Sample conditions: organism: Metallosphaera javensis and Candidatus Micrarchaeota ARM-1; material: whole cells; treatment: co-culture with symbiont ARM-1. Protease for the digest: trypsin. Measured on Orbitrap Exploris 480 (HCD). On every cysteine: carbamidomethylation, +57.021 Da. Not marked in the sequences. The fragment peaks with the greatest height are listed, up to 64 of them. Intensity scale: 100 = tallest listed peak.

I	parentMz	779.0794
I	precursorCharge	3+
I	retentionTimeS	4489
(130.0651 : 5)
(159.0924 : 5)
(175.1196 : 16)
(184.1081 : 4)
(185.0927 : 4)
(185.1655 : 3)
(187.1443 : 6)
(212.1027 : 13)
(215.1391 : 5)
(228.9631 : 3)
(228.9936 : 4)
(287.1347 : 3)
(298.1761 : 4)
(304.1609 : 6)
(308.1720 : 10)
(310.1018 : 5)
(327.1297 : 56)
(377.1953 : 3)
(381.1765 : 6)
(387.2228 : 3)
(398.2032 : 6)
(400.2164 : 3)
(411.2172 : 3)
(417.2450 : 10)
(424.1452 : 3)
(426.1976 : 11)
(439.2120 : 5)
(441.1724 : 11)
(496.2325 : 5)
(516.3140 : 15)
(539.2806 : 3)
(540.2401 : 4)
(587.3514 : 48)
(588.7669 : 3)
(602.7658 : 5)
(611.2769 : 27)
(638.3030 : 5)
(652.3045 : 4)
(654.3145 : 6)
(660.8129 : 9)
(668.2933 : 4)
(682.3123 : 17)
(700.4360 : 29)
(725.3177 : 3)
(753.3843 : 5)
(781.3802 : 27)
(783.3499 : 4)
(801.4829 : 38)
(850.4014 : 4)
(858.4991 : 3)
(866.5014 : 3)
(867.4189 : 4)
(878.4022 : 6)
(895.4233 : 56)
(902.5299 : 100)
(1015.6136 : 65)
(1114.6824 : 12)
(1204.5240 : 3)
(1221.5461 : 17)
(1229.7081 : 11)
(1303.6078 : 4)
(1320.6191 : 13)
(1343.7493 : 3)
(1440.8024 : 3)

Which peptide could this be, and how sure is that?
IGHMGWVNPNDVITTIAVLER
Confidence: confident

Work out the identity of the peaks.
y8 = 902.53, y9 = 1015.61, b8 = 895.42, int PND = 327.13, y5 = 587.35, y7 = 801.48, y6 = 700.44, b11++ = 611.28, b7 = 781.38, b6 = 682.31, b11 = 1221.55, y1 = 175.12, y4 = 516.31, int NP = 212.10, b12 = 1320.62, y10 = 1114.68, int NPND = 441.17, int PNDV = 426.20, y11 = 1229.71, b3 = 308.17, y3 = 417.25, b12++ = 660.81, b8-NH3 = 878.40, a6 = 654.31, y2 = 304.16, int IT-CO = 187.14, b5 = 496.23, b4 = 439.21, W immonium = 159.09, int IT = 215.14, a7 = 753.38, b11-NH3++ = 602.77, int NP-CO = 184.11, b11-NH3 = 1204.52, y3-NH3 = 400.22, y12 = 1343.75, a4 = 411.22, int PNDVI = 539.28, y13 = 1440.80, y2-NH3 = 287.13, int TTIA = 387.22